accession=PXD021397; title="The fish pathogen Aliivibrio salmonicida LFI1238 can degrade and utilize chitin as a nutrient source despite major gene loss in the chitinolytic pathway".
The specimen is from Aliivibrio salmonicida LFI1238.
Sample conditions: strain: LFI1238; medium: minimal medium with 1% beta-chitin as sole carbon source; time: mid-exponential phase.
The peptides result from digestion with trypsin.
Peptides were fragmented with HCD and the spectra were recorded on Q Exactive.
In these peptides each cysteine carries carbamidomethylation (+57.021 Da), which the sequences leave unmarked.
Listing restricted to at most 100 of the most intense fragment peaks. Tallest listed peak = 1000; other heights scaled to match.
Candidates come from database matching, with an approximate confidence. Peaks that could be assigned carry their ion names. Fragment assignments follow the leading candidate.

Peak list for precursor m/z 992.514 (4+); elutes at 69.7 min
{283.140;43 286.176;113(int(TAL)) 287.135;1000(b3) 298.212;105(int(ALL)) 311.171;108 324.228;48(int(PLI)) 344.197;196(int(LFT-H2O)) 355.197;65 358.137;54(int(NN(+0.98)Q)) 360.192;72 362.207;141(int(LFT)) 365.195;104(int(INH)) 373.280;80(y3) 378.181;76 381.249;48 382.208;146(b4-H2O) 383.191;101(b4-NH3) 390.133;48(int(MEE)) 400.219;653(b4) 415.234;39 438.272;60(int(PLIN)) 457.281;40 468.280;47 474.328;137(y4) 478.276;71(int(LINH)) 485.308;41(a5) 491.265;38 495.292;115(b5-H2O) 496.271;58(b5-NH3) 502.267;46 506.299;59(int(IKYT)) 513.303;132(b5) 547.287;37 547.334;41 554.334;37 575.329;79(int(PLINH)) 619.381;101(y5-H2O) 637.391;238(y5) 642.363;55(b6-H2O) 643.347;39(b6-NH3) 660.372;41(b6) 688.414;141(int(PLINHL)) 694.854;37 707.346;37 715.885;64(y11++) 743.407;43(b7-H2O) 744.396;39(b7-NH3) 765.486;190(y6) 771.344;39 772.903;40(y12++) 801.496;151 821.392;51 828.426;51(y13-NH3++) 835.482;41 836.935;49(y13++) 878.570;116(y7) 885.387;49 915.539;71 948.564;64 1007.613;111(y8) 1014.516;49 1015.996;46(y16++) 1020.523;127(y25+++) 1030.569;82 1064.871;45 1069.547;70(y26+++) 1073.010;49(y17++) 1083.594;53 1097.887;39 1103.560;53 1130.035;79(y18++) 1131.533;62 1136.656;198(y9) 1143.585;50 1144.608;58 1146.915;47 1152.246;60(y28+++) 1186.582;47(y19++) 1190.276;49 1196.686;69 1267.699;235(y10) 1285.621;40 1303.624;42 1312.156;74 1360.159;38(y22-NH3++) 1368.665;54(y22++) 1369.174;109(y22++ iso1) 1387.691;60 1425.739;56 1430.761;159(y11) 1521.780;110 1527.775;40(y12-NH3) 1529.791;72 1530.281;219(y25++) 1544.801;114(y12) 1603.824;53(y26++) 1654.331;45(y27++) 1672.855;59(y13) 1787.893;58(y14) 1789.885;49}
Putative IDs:
#1 NTALLFTFPLINHLINNN(+0.98)QDQNYMEEIKYTLLK [55%]
#2 NTALLFTFPLINHLINNNQ(+0.98)DQNYMEEIKYTLLK [25%]
#3 NTALLFTFPLINHLINN(+0.98)NQDQNYMEEIKYTLLK [15%]
The site of the modification is ambiguous.
From protein: Exported protein, putative phage protein (VSAL_I1922, B6EGM7) | Residues: 327-359 | Taxon: Aliivibrio salmonicida